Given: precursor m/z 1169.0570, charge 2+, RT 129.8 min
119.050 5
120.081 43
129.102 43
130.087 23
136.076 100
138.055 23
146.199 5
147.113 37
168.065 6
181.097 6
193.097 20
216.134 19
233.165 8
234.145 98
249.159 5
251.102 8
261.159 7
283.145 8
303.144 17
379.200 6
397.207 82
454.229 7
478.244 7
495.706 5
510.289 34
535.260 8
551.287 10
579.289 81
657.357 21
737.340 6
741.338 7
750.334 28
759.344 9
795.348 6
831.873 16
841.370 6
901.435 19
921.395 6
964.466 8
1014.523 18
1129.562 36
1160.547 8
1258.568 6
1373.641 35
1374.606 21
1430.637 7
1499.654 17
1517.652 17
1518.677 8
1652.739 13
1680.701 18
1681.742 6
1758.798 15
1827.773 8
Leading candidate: [Carbamidomethyl]-YRTTPPQLDEDGSYFLYSK - low
Neutral mass: 2336.099 Da
What each peak is: 120.081 is Imm-F | 129.102 is y1-18 | 130.087 is y1-17 | 136.076 is Imm-Y | 147.113 is y1 | 193.097 is a1 | 216.134 is y2-18 | 233.165 is int FL-28 | 234.145 is y2 | 251.102 is int SY | 261.159 is int FL | 379.200 is y3-18 | 397.207 is y3 | 454.229 is int PQLD | 478.244 is b3 | 510.289 is y4 | 579.289 is b4 | 657.357 is y5 | 750.334 is b13-18^2 | 759.344 is b13^2 | 831.873 is b14-18^2 | 901.435 is b7 | 964.466 is y8 | 1014.523 is b8 | 1129.562 is b9 | 1160.547 is p-17^2 | 1373.641 is b11 | 1430.637 is b12 | 1499.654 is b13-18 | 1758.798 is y15

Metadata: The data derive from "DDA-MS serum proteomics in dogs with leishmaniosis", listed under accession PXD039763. The sample was sourced from Canis lupus familiaris. Sample conditions: material: serum; extract: SCX elution 100 mM NH4HCO3. Cleavage enzyme: trypsin. MS instrument: Q Exactive.